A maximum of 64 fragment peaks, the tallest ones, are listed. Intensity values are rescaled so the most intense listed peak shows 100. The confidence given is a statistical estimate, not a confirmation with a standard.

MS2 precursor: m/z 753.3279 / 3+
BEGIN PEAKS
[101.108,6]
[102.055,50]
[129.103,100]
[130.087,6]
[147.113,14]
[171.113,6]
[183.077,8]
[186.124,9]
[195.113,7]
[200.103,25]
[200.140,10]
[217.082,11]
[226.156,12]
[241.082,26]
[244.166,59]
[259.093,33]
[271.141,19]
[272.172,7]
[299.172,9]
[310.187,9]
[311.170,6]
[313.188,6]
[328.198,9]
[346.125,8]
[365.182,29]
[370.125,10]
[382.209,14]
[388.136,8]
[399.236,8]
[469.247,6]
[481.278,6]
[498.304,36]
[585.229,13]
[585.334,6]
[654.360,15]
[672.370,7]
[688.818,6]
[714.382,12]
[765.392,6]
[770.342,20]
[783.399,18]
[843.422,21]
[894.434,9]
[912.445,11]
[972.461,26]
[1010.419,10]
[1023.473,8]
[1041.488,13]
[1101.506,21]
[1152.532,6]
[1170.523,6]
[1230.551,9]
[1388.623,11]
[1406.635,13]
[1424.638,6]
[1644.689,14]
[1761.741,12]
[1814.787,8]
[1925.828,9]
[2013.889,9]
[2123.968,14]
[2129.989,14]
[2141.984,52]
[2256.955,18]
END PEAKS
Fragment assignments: 147.113 y(1), 244.166 y(2), 585.229 y(5), 770.342 y(7), 200.140 b(2), 328.198 b(3), 399.236 b(4), 498.304 b(5), 585.334 b(6), 714.382 b(7), 843.422 b(8), 972.461 b(9), 1101.506 b(10), 1230.551 b(11), 129.103 y(1)-H2O, 130.087 y(1)-NH3, 226.156 y(2)-H2O, 313.188 y(3)-H3PO4, 672.370 y(7)-H3PO4, 1010.419 y(9)-H2O, 310.187 b(3)-H2O, 311.170 b(3)-NH3, 382.209 b(4)-NH3, 481.278 b(5)-NH3, 2013.889 b(19)-H3PO4, 101.108 a(1), 271.141 internal AQA, 299.172 internal QAV, 346.125 internal SEE, 370.125 internal EEE-H2O, 388.136 internal EEE, 102.055 imm E
Proposed sequence: KAQAVSEEEEEEEGKSSS[Phospho]PK
Confidence: 0.85
Alternatives: KAQAVSEEEEEEEGKS[Phospho]SSPK - 0.05; KAQAVSEEEEEEEGKSS[Phospho]SPK - 0.05
Same sequence; the site is what is uncertain.
Calculated monoisotopic mass: 2256.9635 Da
Mass error: -0.7 ppm
Organism: Homo sapiens
Observed mass: 2256.962 Da
Order not shown by the fragments: K1-A2, G14-K15, S16-S18

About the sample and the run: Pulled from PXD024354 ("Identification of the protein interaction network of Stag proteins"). Sample species: Homo sapiens. Conditions of this sample: strain: HCT116 RAD21-mAID-mClover OsTIR1; material: chromatin-bound protein immunoprecipitate. The protease here was trypsin. Mass spectrometer used: Q Exactive. Processing: isotope clusters collapsed and converted to charge 1; other peaks left as measured.